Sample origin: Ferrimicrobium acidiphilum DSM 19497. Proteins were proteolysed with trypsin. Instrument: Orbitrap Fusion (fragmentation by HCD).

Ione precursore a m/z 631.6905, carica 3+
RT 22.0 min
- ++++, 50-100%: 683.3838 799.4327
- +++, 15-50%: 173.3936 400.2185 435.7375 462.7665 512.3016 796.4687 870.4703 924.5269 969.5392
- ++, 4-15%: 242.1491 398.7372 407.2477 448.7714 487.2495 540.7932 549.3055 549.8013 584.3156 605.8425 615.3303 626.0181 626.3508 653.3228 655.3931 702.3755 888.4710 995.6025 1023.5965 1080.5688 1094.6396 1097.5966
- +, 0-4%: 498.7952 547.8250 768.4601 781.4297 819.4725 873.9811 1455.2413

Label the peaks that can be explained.
y5: 487.2495
y7: 702.3755
y8: 799.4327
y8^2: 400.2185
y9: 870.4703
y9^2: 435.7375
y10: 969.5392
y11: 1097.5966
y11^2: 549.3055
y12^2: 605.8425
b6: 584.3156
b7: 683.3838
b8: 796.4687
b8^2: 398.7372
b9: 924.5269
b9^2: 462.7665
b10: 1023.5965
b10^2: 512.3016
b11: 1094.6396
b11^2: 547.8250
b18^2: 873.9811
y8-H2O: 781.4297
y11-NH3: 1080.5688
y11-NH3^2: 540.7932
a7: 655.3931
a10: 995.6025
precursor-NH3^3: 626.0181
int IQ: 242.1491
precursor-NH3^3+i: 626.3508

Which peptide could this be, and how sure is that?
VRDVGGVIQVAPSKGPGQ(deam)K
P(correct): 0.95
Close rivals: none

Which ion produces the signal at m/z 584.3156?
Peak m/z 584.3156 -> b6: the first 6 residues (VRDVGG), charge 1+.